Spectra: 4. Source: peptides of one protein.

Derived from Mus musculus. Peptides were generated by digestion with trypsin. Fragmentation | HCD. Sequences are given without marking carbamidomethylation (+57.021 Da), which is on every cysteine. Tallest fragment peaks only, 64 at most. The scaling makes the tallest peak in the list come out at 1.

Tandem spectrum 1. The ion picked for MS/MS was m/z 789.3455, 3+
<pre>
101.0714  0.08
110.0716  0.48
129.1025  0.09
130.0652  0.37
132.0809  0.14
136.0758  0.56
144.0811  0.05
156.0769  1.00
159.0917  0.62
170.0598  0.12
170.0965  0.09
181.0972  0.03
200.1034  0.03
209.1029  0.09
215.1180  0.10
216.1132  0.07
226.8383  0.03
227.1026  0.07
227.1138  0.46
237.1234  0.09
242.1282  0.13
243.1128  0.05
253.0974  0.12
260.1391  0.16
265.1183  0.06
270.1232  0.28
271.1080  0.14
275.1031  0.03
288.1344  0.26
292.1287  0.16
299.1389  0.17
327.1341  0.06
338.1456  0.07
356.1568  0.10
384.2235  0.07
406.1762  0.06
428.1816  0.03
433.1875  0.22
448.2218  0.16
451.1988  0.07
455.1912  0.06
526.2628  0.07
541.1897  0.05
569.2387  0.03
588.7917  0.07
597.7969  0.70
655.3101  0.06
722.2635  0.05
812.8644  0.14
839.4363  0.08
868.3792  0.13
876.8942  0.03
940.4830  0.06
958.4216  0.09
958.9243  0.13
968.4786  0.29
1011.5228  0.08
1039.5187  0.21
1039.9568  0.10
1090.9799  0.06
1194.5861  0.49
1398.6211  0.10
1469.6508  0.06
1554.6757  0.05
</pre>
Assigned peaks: 156.0769: y1+ +H, 227.1138: y2+ +A, 356.1568: y3+ +E, 526.2628: y5+ +GL, 1194.5861: y11+, 597.7969: y11++, 655.3101: y12++ +D, 812.8644: y15++ +AED, 876.8942: y16++ +Q, 958.4216: y17++ +Y, 1039.9568: y18++ +Y, 288.1344: b2+ +WT, 451.1988: b3+ +Y, 209.1029: y2-H2O+, 338.1456: y3-H2O+, 588.7917: y11-H2O++, 868.3792: y16-NH3++, 270.1232: b2-H2O+, 433.1875: b3-H2O+, 260.1391: a2+, 200.1034: int(QA), 237.1234: int(TY-CO), 265.1183: int(TY), 292.1287: int(YQ), 299.1389: int(YY-CO), 327.1341: int(YY), 428.1816: int(TYY), 455.1912: int(YYQ), 101.0714: Q immonium, 110.0716: H immonium, 136.0758: Y immonium, 159.0917: W immonium, 958.9243: y17++ iso1
Likeliest peptide: WTYYQAEDDPGREQTGLEAH, probability 99%

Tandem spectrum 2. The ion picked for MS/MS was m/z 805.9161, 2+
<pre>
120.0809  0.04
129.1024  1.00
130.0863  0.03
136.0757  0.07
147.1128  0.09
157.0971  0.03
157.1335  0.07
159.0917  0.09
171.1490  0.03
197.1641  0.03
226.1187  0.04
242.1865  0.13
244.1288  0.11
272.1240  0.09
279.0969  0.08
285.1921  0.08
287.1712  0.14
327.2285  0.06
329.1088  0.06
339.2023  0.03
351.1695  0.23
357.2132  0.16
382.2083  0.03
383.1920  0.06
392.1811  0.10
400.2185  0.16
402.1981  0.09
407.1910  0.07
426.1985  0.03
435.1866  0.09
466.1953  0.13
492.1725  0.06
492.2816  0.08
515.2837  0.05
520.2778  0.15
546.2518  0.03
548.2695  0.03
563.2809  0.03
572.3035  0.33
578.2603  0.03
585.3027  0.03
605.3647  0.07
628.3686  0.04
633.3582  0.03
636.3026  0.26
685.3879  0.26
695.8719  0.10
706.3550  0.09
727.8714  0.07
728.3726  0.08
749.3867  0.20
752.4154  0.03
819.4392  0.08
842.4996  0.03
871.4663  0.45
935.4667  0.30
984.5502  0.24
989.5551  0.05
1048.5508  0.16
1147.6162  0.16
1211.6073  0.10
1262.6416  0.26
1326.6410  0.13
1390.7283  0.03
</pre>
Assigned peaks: 147.1128: y1+ +K, 351.1695: y3+ +GM[Oxidation], 466.1953: y4+ +D, 636.3026: y6+ +GL, 749.3867: y7+ +L, 935.4667: y8+ +W, 1048.5508: y9+ +L, 1211.6073: y10+ +Y, 1326.6410: y11+ +D, 727.8714: y12++ +K, 157.0971: b1+ +[Carbamyl]-I, 285.1921: b2+ +K, 400.2185: b3+ +D, 563.2809: b4+ +Y, 130.0863: y1-NH3+, 287.1712: y3-CH4SO+, 402.1981: y4-CH4SO+, 515.2837: y5-CH4SO+, 572.3035: y6-CH4SO+, 685.3879: y7-CH4SO+, 871.4663: y8-CH4SO+, 984.5502: y9-CH4SO+, 1147.6162: y10-CH4SO+, 1262.6416: y11-CH4SO+, 1390.7283: y12-CH4SO+, 695.8719: y12-CH4SO++, 382.2083: b3-H2O+, 383.1920: b3-NH3+, 546.2518: b4-NH3+, 129.1024: a1+, 244.1288: int(KD), 279.0969: int(DY), 392.1811: int(DYL), 407.1910: int(KDY), 520.2778: int(KDYL), 578.2603: int(DYLW), 136.0757: Y immonium, 159.0917: W immonium, 728.3726: y12++ iso1
Likeliest peptide: [Carbamyl]-IKDYLWLGLDGM[Oxidation]K, probability 90%

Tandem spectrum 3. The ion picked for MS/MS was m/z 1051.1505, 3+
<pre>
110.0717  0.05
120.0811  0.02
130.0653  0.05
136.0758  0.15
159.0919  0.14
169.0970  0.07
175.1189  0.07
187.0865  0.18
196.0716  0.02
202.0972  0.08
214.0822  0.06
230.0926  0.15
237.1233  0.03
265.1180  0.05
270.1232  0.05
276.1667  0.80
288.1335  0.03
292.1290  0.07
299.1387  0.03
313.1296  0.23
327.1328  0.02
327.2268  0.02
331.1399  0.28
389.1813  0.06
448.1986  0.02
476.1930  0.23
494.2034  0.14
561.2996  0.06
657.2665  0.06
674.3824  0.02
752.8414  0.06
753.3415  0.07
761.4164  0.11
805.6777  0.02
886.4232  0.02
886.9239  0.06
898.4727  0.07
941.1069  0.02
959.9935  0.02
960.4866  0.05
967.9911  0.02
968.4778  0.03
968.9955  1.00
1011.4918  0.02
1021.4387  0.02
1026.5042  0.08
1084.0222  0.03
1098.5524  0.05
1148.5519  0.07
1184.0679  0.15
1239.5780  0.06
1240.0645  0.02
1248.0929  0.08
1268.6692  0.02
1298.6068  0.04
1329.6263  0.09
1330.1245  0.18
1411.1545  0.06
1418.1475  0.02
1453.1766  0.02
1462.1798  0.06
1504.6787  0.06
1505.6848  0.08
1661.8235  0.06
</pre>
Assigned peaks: 175.1189: y1+ +R, 276.1667: y2+ +T, 561.2996: y5+ +GLD, 674.3824: y6+ +L, 761.4164: y7+ +S, 898.4727: y8+ +H, 1098.5524: y10+ +EA, 1268.6692: y12+ +GL, 968.9955: y18++, 1026.5042: y19++ +D, 1084.0222: y20++ +D, 1148.5519: y21++ +E, 1184.0679: y22++ +A, 1248.0929: y23++ +Q, 1329.6263: y24++ +Y, 1411.1545: y25++ +Y, 941.1069: y25+++, 230.0926: b1+ +[Carbamyl]-W, 331.1399: b2+ +T, 494.2034: b3+ +Y, 657.2665: b4+ +Y, 959.9935: y18-H2O++, 960.4866: y18-NH3++, 1239.5780: y23-NH3++, 1453.1766: y26-NH3++, 313.1296: b2-H2O+, 476.1930: b3-H2O+, 202.0972: a1+, 237.1233: int(TY-CO), 265.1180: int(TY), 292.1290: int(YQ), 299.1387: int(YY-CO), 327.1328: int(YY), 110.0717: H immonium, 136.0758: Y immonium, 159.0919: W immonium, 1330.1245: y24++ iso1
Likeliest peptide: [Carbamyl]-WTYYQAEDDPGREQTGLEAHSLGLDTR, probability 90%

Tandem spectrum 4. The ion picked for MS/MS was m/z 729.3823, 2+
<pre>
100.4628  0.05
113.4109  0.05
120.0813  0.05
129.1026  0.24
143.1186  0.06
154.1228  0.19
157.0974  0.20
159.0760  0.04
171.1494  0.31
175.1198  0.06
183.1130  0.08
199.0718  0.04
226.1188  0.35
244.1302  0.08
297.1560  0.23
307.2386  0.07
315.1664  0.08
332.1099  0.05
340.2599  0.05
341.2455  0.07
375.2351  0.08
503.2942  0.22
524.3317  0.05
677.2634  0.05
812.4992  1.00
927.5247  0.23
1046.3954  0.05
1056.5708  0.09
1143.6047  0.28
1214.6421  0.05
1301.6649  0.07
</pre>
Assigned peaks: 175.1198: y1+ +R, 375.2351: y3+ +SL, 503.2942: y4+ +Q, 812.4992: y7+ +PLV, 927.5247: y8+ +D, 1056.5708: y9+ +E, 1143.6047: y10+ +S, 1214.6421: y11+ +A, 1301.6649: y12+ +S, 157.0974: b1+ +[Carbamyl]-L, 244.1302: b2+ +S, 315.1664: b3+ +A, 226.1188: b2-H2O+, 297.1560: b3-H2O+, 129.1026: a1+, 159.0760: int(SA), 332.1099: int(SED)
Likeliest peptide: [Carbamyl]-LSASEDPLVQSLR, probability 90%

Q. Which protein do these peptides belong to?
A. Lanosterol synthase (Lss, Q8BLN5).

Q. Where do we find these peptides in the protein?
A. WTYYQAEDDPGREQTGLEAH (36-55), WTYYQAEDDPGREQTGLEAHSLGLDTR (36-62), LSASEDPLVQSLR (249-261), IKDYLWLGLDGMK (366-378).

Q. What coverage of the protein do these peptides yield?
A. Covered: 53 of 733 residues = 7%.